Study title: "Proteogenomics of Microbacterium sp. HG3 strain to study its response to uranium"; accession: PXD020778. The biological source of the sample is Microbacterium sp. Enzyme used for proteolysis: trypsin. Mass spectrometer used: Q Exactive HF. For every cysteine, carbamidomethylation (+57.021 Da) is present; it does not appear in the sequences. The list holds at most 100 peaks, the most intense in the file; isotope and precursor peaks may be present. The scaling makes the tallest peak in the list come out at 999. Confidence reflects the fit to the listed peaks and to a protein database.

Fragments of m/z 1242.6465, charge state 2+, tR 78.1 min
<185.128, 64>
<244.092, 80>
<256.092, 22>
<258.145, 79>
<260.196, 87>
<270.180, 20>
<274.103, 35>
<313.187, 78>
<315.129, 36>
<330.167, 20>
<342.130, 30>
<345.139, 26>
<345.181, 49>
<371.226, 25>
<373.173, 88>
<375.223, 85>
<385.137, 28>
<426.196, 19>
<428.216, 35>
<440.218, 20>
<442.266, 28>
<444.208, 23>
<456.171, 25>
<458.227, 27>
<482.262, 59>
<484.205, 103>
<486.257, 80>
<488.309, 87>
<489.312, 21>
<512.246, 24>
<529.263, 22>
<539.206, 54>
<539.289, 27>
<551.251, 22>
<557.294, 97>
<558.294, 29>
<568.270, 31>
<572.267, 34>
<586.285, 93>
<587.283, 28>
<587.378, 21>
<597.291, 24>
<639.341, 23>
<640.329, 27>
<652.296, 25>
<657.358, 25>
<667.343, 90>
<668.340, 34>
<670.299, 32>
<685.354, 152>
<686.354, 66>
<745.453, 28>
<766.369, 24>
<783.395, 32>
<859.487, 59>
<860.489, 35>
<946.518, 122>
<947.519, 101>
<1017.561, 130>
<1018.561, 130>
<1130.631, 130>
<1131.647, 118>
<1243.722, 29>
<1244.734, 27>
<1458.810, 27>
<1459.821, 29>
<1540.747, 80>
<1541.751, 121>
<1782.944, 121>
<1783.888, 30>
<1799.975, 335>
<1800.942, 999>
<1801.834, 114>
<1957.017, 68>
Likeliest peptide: LAQDTGVPEDNTIIASNGTVIDLK - 99%
Molecular formula: C106H178N28O40; Calculated monoisotopic mass: 2483.2755 Da; Error: +1.2 ppm; Share of listed intensity explained: 41%; Backbone bonds with an ion: 16 of 23; Measured neutral mass: 2483.278 Da
Fragment assignments: y2 at 260.196; y3 at 375.223; y4 at 488.309; y5 at 587.378; y7 at 745.453; y8 at 859.487; y9 at 946.518; y10 at 1017.561; y11 at 1130.631; y14 at 1458.810; b2 at 185.128; b3 at 313.187; b4 at 428.216; b5 at 529.263; b6 at 586.285; b7 at 685.354; b6-H2O at 568.270; b7-H2O at 667.343; a7 at 657.358; internal DTG-H2O at 256.092; internal TGV at 258.145; internal DTG at 274.103; internal AQD at 315.129; internal PED at 342.130; internal QDT at 345.139; internal DTGV at 373.173; internal NTII at 442.266; internal DNTI at 444.208; internal PEDN at 456.171; y4 iso1 at 489.312; b6 iso1 at 587.283; b7 iso1 at 686.354; y8 iso1 at 860.489; y9 iso1 at 947.519; y10 iso1 at 1018.561; y14 iso1 at 1459.821